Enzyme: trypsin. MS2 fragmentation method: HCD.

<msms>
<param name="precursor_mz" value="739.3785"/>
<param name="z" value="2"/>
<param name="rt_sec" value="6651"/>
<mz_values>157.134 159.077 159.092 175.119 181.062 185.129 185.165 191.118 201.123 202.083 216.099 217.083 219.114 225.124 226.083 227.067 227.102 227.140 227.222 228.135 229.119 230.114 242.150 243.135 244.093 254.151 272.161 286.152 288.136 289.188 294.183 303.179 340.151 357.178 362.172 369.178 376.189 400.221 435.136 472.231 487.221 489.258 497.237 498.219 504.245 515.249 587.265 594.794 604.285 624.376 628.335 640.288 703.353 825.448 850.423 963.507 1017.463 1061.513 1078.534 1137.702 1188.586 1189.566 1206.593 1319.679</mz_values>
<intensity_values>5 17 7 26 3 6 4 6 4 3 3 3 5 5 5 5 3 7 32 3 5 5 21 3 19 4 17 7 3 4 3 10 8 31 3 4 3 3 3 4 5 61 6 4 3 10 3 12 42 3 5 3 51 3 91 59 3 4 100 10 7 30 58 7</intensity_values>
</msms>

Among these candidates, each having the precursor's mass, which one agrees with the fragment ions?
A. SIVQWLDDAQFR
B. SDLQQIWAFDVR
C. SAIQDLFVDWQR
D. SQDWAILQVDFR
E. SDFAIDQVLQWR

The peptide is SAIQDLFVDWQR (C). Matched b and y ions by option: 2 for A, 1 for B, 15 for C, 2 for D and 2 for E.

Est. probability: 0.99
Ion assignments: y1 +R 175.12 | y2 +Q 303.18 | y3 +W 489.26 | y4 +D 604.29 | y5 +V 703.35 | y6 +F 850.42 | y7 +L 963.51 | y8 +D 1078.53 | y9 +Q 1206.59 | y10 +I 1319.68 | b2 +SA 159.08 | b3 +I 272.16 | b4 +Q 400.22 | b5 +D 515.25 | b6 +L 628.34 | y2-NH3 286.15 | y3-NH3 472.23 | y8-NH3 1061.51 | y9-H2O 1188.59 | y9-NH3 1189.57 | y9-H2O²⁺ 594.79 | b3-H2O 254.15 | b5-H2O 497.24 | b5-NH3 498.22 | AI-CO internal 157.13 | AI internal 185.13 | DL-CO internal 201.12 | QD-CO internal 216.10 | DL internal 229.12 | IQ internal 242.15 | QD internal 244.09 | IQD internal 357.18 | FVD internal 362.17 | DLF internal 376.19 | QDLF internal 504.25 | Imm-W 159.09